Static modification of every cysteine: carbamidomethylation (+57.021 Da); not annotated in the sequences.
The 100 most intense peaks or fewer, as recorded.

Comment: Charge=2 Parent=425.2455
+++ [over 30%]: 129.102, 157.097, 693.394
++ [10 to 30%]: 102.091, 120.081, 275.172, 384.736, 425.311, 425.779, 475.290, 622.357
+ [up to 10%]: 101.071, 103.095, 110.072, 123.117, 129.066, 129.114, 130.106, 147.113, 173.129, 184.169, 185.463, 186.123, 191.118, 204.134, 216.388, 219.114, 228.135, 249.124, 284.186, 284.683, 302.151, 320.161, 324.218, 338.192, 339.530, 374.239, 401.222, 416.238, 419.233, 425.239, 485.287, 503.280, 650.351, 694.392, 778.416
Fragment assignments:
y1 147.113
y2 204.134
y3 275.172
y4 374.239
y5 475.290
y6 622.357
y7 693.394
b2 157.097
b3 228.135
y2-H2O 186.123
y7-H2O²⁺ 338.192
a2 129.102
p-H2O²⁺ 416.238
internal AG-CO 101.071
internal AG 129.066
internal AF-CO 191.118
internal AF 219.114
internal FT 249.124
internal AFT-H2O 302.151
internal AFT 320.161
internal VAFT 419.233
imm F 120.081
a2 iso1 130.106
y7 iso1 694.392
Best hit: GVAFTVAGK
Confidence: near certain, 99%
Molecular formula: C39H64N10O11
Theoretical neutral mass: 848.4756 Da
Precursor mass error: +1.0 ppm
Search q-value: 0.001
From protein: tRNA-binding domain-containing protein (RvY_07154-1, A0A1D1V125)
Protein's organism: Ramazzottius varieornatus
Measured neutral mass: 848.476 Da

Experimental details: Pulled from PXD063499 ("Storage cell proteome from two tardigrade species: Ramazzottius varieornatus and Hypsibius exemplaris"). The study's record names Ramazzottius varieornatus and Hypsibius exemplaris. Sample details: material: storage cells; treatment: starved 48 h. Digestion was done with trypsin. Which instrument and fragmentation? Orbitrap Exploris 480 and HCD.